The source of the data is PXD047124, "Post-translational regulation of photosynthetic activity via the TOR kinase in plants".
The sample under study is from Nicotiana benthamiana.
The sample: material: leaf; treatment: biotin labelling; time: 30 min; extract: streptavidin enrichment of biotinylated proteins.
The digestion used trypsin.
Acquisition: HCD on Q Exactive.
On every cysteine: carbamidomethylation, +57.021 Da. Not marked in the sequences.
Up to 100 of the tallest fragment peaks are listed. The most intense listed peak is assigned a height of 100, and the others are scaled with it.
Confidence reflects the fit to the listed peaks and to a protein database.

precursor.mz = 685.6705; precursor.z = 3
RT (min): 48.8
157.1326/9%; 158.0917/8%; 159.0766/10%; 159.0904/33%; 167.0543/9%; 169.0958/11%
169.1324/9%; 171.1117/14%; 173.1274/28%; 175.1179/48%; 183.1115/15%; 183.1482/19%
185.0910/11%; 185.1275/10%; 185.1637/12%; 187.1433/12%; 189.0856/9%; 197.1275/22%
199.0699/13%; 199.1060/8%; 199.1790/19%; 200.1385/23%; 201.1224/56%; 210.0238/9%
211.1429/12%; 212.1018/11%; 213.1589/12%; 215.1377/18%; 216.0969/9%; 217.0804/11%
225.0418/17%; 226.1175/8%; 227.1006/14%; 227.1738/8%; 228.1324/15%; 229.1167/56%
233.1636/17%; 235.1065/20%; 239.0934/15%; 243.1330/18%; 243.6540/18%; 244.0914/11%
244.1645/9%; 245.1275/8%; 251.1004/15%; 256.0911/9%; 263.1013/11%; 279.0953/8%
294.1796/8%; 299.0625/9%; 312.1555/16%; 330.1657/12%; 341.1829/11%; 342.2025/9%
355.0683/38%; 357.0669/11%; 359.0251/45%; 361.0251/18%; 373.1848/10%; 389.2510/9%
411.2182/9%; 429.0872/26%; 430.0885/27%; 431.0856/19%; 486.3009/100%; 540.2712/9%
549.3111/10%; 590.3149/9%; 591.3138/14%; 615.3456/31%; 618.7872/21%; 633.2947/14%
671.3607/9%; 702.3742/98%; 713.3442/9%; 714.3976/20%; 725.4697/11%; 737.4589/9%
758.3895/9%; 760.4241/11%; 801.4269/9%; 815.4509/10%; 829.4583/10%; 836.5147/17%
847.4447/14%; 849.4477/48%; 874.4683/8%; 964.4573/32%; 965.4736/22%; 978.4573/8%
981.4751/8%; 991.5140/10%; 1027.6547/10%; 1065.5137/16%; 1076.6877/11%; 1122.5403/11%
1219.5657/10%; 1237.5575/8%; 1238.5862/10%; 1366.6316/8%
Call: VEIESLFDGTDFSEPLTR
Estimated confidence: 99%
Modified residues: none | Elemental formula: C91H139N21O33 | Backbone bonds with an ion: 14 of 17 | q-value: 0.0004 | Measured neutral mass: 2053.990 Da
Peak identities:
y1-NH3 158.0917
y1 175.1179
a2 201.1224
b2 229.1167
y4++ 243.6540
int IES-H2O 312.1555
int IES 330.1657
b3 342.2025
y3 389.2510
y4 486.3009
b5-H2O 540.2712
y5 615.3456
b6 671.3607
y6 702.3742
y7 849.4477
y8 964.4573
y17++ 978.4573
y9 1065.5137
y10 1122.5403
y11-H2O 1219.5657
y11 1237.5575
y12-H2O 1366.6316